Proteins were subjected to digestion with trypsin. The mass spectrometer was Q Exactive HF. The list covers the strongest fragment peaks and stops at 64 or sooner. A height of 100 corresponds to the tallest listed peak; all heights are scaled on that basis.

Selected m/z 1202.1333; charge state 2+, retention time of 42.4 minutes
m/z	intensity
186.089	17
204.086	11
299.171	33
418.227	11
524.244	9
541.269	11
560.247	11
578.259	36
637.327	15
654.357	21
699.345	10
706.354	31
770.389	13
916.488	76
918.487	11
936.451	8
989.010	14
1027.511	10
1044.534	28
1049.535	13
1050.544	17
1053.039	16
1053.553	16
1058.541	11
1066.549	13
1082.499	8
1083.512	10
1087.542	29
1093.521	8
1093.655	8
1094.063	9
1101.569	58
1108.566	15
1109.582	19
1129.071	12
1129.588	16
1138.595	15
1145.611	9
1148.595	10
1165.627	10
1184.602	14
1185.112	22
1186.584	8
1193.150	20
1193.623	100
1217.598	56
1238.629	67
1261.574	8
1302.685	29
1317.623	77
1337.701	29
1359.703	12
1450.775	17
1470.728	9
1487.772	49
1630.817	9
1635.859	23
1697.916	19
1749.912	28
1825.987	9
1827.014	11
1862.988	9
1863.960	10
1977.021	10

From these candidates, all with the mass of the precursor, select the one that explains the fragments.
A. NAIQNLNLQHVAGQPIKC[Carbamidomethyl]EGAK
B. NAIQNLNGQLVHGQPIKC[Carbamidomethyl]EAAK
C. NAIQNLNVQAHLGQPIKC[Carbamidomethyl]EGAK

(B)

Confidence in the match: 99%
Annotation: [(186.09, "b2"), (299.17, "b3"), (418.23, "y4"), (524.24, "b5-17"), (541.27, "b5"), (560.25, "y5-18"), (578.26, "y5"), (637.33, "b6-17"), (654.36, "b6"), (699.35, "int PIKC[Carbamidomethyl]EA"), (706.35, "y6"), (916.49, "y8"), (936.45, "b9-17"), (989.01, "y18^2+"), (1027.51, "y9-17"), (1044.53, "y9"), (1049.54, "b10-17"), (1053.04, "y19^2+"), (1066.55, "b10"), (1101.57, "y10"), (1109.58, "y20^2+"), (1129.07, "b21^2+"), (1148.60, "b11-17"), (1165.63, "b11"), (1193.62, "precursor-17^2+"), (1238.63, "y11"), (1302.69, "b12"), (1337.70, "y12"), (1359.70, "b13"), (1450.78, "y13"), (1470.73, "b14-17"), (1487.77, "b14"), (1635.86, "y15"), (1697.92, "b16"), (1749.91, "y16"), (1825.99, "b17"), (1862.99, "y17"), (1977.02, "y18")]